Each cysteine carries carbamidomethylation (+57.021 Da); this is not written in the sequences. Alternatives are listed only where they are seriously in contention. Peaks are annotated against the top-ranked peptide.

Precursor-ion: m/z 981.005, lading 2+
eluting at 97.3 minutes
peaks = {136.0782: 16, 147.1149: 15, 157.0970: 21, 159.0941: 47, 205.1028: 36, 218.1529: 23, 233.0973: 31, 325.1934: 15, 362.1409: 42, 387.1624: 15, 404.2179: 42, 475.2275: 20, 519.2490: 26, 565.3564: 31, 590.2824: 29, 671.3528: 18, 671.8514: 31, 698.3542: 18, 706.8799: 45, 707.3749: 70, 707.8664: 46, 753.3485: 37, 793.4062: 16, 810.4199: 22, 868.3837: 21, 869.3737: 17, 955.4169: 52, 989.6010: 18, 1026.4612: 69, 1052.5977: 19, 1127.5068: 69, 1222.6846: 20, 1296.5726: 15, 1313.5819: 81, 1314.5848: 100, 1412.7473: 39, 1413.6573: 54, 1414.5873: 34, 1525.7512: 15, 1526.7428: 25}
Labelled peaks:
1222.6846	y11
147.1149	y1
Ranking:
- DTGNFGFGIQEHIDLGIK (45%)
Precursor neutral mass: 1959.995 Da

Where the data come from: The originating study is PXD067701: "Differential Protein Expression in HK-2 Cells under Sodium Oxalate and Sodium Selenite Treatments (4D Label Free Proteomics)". Taxon: Homo sapiens. Sample conditions: strain: HK-2; material: cells. The digesting enzyme was trypsin. These are HCD spectra acquired on Q Exactive.